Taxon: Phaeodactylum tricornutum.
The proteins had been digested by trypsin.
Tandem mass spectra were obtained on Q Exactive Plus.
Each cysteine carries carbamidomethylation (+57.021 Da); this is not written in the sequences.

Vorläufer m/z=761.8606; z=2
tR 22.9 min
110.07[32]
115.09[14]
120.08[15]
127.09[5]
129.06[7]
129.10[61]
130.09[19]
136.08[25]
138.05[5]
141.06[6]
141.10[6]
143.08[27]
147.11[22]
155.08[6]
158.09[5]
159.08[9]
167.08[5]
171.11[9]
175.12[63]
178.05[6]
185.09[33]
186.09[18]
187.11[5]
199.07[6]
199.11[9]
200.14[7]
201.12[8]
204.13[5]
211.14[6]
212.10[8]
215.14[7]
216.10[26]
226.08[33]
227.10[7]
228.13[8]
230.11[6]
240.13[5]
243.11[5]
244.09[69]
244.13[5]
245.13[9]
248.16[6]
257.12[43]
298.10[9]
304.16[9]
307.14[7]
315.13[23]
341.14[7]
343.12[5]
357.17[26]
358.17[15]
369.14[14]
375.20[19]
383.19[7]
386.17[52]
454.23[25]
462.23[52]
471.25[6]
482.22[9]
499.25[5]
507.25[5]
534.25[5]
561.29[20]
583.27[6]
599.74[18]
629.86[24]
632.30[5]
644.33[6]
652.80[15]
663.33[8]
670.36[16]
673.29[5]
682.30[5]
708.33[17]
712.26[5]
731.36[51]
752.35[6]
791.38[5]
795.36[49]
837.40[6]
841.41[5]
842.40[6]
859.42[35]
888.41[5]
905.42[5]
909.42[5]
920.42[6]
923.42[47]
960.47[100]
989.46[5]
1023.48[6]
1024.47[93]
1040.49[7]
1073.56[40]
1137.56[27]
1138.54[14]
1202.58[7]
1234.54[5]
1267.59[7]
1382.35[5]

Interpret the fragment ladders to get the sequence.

The precursor, m/z 761.8606 with charge state 2+, has neutral mass 1521.707 Da.

y series, C-terminal end first, starting from the mass of water plus a proton (19.018):
y1 175.12: +156.10 = R
y2 304.16: +129.04 = E
y3 375.20: +71.04 = A
y4 462.23: +87.03 = S
y5 561.29: +99.06 = V
y6 708.33: +147.04 = M(+15.99)
y7 795.36: +87.03 = S
y8 923.42: +128.06 = Q
y9 1024.47: +101.05 = T
y10 1137.56: +113.09 = L/I
Delta (MH+ - last y): 385.15 = a gap of unknown composition

b series read N-terminus first; origin at a proton (1.007):
b2 143.08: +142.07 = perhaps A + A
b3 257.12: +114.04 = N
b4 386.17: +129.05 = E
b5 499.25: +113.08 = L/I

Result: [142.07]NELTQSM(ox)VSAER, incomplete where a mass is shown. Leu and Ile weigh the same, so both are written L.

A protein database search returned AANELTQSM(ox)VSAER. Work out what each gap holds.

Gap 142.07 -> AA (142.074)
Calculated mass 1521.709 Da; observed 1521.707 Da.

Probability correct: 0.99
Assigned peaks:
m/z 115.09: a2
m/z 143.08: b2
m/z 158.09: y1-NH3
m/z 175.12: y1
m/z 257.12: b3
m/z 304.16: y2
m/z 315.13: ANE internal
m/z 357.17: NEL internal
m/z 358.17: y3-NH3
m/z 369.14: b4-NH3
m/z 375.20: y3
m/z 386.17: b4
m/z 462.23: y4
m/z 471.25: a5
m/z 482.22: b5-NH3
m/z 499.25: b5
m/z 561.29: y5
m/z 583.27: b6-NH3
m/z 644.33: y6-CH4SO
m/z 682.30: y12-NH3(2+)
m/z 708.33: y6
m/z 731.36: y7-CH4SO
m/z 795.36: y7
m/z 859.42: y8-CH4SO
m/z 905.42: y8-H2O
m/z 923.42: y8
m/z 960.47: y9-CH4SO
m/z 1024.47: y9
m/z 1137.56: y10